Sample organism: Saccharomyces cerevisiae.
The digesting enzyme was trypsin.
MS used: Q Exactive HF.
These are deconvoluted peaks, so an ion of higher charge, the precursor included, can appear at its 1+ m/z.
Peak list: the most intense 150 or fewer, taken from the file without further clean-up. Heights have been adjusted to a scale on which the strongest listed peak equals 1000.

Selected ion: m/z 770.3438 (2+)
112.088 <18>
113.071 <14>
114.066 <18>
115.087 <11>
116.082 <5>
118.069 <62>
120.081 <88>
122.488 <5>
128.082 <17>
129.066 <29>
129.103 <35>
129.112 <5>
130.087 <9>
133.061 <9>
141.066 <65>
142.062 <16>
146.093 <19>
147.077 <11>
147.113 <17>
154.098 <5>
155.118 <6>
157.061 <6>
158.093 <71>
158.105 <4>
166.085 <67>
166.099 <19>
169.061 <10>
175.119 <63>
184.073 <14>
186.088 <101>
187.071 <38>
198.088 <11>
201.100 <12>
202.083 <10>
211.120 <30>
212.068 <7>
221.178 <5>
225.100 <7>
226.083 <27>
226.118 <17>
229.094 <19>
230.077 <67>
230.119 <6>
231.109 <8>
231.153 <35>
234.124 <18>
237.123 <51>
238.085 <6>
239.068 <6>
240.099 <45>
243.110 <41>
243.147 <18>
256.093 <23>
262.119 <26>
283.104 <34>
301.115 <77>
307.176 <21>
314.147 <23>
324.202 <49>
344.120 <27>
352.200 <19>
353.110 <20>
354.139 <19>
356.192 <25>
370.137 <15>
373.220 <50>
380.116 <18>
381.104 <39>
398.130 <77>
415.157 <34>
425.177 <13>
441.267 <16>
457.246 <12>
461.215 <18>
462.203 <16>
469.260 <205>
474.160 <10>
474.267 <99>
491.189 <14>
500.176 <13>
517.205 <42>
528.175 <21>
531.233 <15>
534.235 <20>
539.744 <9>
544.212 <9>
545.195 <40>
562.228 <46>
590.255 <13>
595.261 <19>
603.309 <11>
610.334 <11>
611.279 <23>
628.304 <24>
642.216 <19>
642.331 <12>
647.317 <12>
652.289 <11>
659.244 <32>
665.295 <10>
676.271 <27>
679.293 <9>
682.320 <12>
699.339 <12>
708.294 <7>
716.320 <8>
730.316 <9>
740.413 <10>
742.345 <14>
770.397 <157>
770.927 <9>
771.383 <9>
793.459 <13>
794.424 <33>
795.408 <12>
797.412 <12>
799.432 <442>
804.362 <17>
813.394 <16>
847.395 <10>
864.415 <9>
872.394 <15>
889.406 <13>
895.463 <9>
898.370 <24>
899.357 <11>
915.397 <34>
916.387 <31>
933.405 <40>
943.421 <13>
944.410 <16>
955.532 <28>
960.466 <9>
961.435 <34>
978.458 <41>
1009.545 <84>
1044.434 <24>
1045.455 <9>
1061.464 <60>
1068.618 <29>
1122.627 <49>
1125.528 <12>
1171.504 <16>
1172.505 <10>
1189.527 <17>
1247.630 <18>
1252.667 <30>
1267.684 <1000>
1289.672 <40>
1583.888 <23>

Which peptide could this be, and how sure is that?
ADNNFNKEQQNAF - 99%

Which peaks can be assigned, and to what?
mz,ion
120.081,imm. F
166.085,y(1)
169.061,b(2)-18
187.071,b(2)
237.123,y(2)
283.104,b(3)-18
301.115,b(3)
314.147,int QNA
344.120,int DNN
398.130,b(4)-17
415.157,b(4)
461.215,y(4)-18
462.203,y(4)-17
491.189,int DNNF
531.233,b(9)^2
544.212,b(5)-18
545.195,b(5)-17
562.228,b(5)
590.255,y(5)-17
595.261,b(10)^2
611.279,y(10)-18^2
652.289,b(11)^2
659.244,b(6)-17
676.271,b(6)
679.293,b(12)-17^2
804.362,b(7)
847.395,y(7)-17
864.415,y(7)
915.397,b(8)-18
916.387,b(8)-17
933.405,b(8)
960.466,y(8)-18
961.435,y(8)-17
978.458,y(8)
1044.434,b(9)-17
1061.464,b(9)
1125.528,y(9)
1171.504,b(10)-18
1172.505,b(10)-18 iso1
1189.527,b(10)

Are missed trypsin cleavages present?
1 left uncut: after K7.